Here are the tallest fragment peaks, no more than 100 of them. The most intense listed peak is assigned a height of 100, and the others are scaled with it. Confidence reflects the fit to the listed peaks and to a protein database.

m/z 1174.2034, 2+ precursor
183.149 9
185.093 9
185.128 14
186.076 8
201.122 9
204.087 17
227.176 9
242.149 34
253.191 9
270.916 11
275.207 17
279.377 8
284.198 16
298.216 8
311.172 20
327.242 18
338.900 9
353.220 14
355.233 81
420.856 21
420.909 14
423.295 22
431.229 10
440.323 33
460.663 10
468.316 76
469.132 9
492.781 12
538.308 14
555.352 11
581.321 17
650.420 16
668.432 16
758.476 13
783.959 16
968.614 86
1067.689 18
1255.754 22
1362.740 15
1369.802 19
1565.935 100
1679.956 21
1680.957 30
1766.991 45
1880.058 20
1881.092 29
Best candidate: ALIGIISNPVNSTVPIAAEVLKK
Est. probability: 99%
PTMs: none
Formula: C107H187N27O31
Calculated mass: 2346.3886 Da
Error: +1.5 ppm
Backbone bonds with an ion: 13 of 22
Taxon: Diaphorina citri
Observed mass: 2346.392 Da
Order not fixed by the main ion series: A1-L2, P9-V10, S12-T13, P15-I16, A17-L21
Peak labels: 275.207 y2 +KK, 758.476 y7, 968.614 y9 +PI, 1067.689 y10 +V, 1255.754 y12 +ST, 1369.802 y13 +N, 1565.935 y15 +PV, 1679.956 y16 +N, 1766.991 y17 +S, 1880.058 y18 +I, 185.128 b2 +AL, 298.216 b3 +I, 355.233 b4 +G, 468.316 b5 +I, 668.432 b7 +IS, 650.420 b7-H2O, 1362.740 b14-NH3, 440.323 a5, 201.122 int IS, 227.176 int LI, 284.198 int LIG, 311.172 int NPV, 353.220 int PIAA, 1680.957 y16 M+1

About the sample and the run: The origin of the sample is Diaphorina citri. Enzyme used for proteolysis: trypsin. Spectrometer: Q Exactive.